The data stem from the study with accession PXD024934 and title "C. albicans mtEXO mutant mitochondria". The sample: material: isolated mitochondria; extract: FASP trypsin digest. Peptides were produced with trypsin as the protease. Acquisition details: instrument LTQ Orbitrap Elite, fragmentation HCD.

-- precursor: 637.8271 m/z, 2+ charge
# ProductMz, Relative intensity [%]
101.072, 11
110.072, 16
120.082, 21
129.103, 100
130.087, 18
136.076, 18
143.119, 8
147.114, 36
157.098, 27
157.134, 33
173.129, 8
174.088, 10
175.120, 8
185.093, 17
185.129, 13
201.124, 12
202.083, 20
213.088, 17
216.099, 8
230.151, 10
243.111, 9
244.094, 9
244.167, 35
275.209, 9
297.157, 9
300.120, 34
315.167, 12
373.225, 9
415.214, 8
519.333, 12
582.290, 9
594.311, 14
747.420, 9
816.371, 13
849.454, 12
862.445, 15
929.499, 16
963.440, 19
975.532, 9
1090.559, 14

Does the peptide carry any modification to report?
No modifications to list.

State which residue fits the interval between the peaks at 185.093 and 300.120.
That is a gap of 115.027, so it matches aspartate (D) (residue mass 115.027).

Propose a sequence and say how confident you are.
1. SPDLDNNPFKK (confidence 99%)

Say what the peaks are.
y1-H2O = 129.10 | y1 = 147.11 | b3 = 300.12 | a2 = 157.10 | imm(F) = 120.08 | y1-NH3 = 130.09 | b2 = 185.09 | y7 = 862.45 | y9 = 1090.56 | y10^2 = 594.31 | y4 = 519.33 | y6 = 747.42 | y2 = 275.21 | y8 = 975.53 | int PFK = 373.23

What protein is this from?
Mitochondrial 37S ribosomal protein MRPS12 (CAALFM_C106070WA, Q5AA46), residues 77 to 87.

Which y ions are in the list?
y1, y2, y4, y6, y7, y8, y9 and y10.

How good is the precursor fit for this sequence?
Theory gives m/z 637.8224; the error is then +7.4 ppm.